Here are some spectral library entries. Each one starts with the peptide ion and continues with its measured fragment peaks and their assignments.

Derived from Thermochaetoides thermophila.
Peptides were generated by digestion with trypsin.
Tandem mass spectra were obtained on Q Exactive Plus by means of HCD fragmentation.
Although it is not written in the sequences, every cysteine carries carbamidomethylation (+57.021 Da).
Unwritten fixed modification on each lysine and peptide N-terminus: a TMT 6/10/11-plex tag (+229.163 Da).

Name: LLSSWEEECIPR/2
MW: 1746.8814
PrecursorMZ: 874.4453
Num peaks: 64
110.070 177
120.080 160
136.075 149
158.091 57 y1-NH3
159.091 125 imm. W
173.149 60
173.468 766
175.118 164 y1
176.159 69
199.106 56
230.170 999 intact tag
248.179 502
255.144 320 y2-NH3
259.091 69 int. EE
272.170 238 y2
284.619 57
315.258 246 a1
331.216 62
343.253 645 b1
376.274 334
428.342 66 a2
444.301 69
456.337 371 b2
473.327 62
508.272 67
515.334 110
543.366 151 b3
545.285 257 y4
630.400 130 b4
651.829 75
662.405 136
674.328 279 y5
675.384 90
730.419 70
798.462 71 b5-H2O
803.366 183 y6
813.445 58
816.476 149 b5
860.512 55
865.439 200 precursor-H2O++
914.411 62 y7-H2O
932.408 129 y7
938.622 70
945.520 302 b6
971.537 64
975.010 58
1074.565 276 b7
1088.580 67
1118.486 190 y8
1124.622 79
1175.594 58
1203.608 329 b8
1205.523 261 y9
1270.543 58
1272.623 131
1292.551 485 y10
1335.645 55 a9
1363.630 245 b9
1405.639 544 y11
1476.708 133 b10
1518.714 157
1574.723 72
1589.757 165
1590.762 502
Reliability: confident, 99%

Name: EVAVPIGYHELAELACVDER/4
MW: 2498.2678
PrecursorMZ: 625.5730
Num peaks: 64
102.055 50 imm. E
110.071 163 imm. H
120.080 130
133.043 118 imm. C(cam)
149.542 40
149.555 125
149.562 45
149.569 51
173.471 43
175.118 148 y1
183.149 82
230.169 59 intact tag
232.074 50 int. AC
232.111 65
248.180 262
267.108 40 int. HE
304.160 539 y2
339.647 77 y5++
359.211 108 b1
376.274 58
419.187 253 y3
458.280 163 b2
487.191 39 int. GYHE
505.748 38
518.256 307 y4
529.317 635 b3
552.292 64
552.793 84
559.327 52
568.285 44 int. PIGYH
584.340 46
598.336 164 b9++
600.276 44
600.388 40 a4
628.385 579 b4
648.862 109
659.360 44
659.858 71
662.857 526 b10++
678.286 756 y5
688.369 98
697.330 54 int. PIGYHE
705.403 52
719.400 441 b11++
749.323 476 y6
754.917 509 b12++
800.356 49
805.442 96
810.414 54
819.439 999 b13++
838.524 52 b6
862.406 118 y7
875.980 207 b14++
881.448 80
890.451 49
895.545 57 b7
911.497 51 b15++
936.451 107 y16++
991.445 48 y8
1010.493 107
1058.607 161 b8
1062.484 74 y9
1175.567 58 y10
1304.614 48 y11
Reliability: confident, 99%